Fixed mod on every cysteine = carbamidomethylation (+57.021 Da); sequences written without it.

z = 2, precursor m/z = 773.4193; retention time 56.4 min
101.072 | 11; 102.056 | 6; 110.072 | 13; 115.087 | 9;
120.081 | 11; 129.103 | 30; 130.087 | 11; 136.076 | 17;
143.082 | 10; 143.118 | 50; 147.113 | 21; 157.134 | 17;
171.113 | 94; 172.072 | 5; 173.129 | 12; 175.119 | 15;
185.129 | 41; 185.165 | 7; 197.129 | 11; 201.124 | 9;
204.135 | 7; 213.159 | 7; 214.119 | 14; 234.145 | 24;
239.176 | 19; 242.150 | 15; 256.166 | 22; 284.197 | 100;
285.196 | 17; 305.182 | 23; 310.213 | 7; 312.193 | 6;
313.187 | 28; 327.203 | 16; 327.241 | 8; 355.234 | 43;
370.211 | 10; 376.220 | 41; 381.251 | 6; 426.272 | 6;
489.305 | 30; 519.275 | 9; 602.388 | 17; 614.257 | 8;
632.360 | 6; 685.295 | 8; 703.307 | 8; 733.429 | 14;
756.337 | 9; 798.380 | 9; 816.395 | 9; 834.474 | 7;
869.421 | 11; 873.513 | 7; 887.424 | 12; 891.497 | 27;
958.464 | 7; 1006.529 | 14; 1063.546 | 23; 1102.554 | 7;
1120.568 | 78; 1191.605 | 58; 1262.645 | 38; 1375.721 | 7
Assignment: AVIAAGGDGTMLLAASK
Assignment confidence: 99%
Elemental formula: C66H116N18O22S
Error: +0.5 ppm
Backbone bonds with an ion: 15 of 16
Protein: NAD kinase 2, mitochondrial (NADK2, Q4G0N4)
Residues: 154-170
Species: Homo sapiens
Observed mass: 1544.824 Da
Fragment matches: y1 = 147.11, y2 = 234.15, y3 = 305.18, y4 = 376.22, y5 = 489.31, y6 = 602.39, y7 = 733.43, y8 = 834.47, y9 = 891.50, y10 = 1006.53, y11 = 1063.55, y12 = 1120.57, y13 = 1191.61, y14 = 1262.65, y15 = 1375.72, b2 = 171.11, b3 = 284.20, b4 = 355.23, b5 = 426.27, y1-H2O = 129.10, y1-NH3 = 130.09, y12-H2O = 1102.55, a2 = 143.12, a4 = 327.24, AA-CO internal = 115.09, AA internal = 143.08, IA-CO internal = 157.13, IA internal = 185.13, VI-CO internal = 185.17, VI internal = 213.16, IAA internal = 256.17, IAAG internal = 313.19

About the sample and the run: The sample was sourced from Homo sapiens. Experimental condition: material: liver tissue; method: LC-MS/MS, Q Exactive HF. Fragmented by HCD.